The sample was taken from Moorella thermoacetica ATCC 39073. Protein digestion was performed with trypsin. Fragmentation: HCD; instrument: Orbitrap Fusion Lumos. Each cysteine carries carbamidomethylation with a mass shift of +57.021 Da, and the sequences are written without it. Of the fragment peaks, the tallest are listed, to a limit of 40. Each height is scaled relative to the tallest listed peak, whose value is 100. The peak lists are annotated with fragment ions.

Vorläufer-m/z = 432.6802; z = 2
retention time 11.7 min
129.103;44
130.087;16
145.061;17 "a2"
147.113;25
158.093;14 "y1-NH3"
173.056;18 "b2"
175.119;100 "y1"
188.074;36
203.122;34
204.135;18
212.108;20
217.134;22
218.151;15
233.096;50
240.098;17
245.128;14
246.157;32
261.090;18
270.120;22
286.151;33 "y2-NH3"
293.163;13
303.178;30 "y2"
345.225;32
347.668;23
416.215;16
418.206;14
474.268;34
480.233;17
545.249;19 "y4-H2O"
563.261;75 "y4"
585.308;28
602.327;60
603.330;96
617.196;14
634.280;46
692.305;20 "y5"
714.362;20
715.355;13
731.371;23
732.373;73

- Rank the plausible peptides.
  DGEEMQR
Estimated confidence: probable, 95%
Alternatives: none
Another precursor seems to contribute: MEQEVAR (2+), giving 246.157 y2, 261.090 b2, 345.225 y3, 474.268 y4, 602.327 y5, 731.371 y6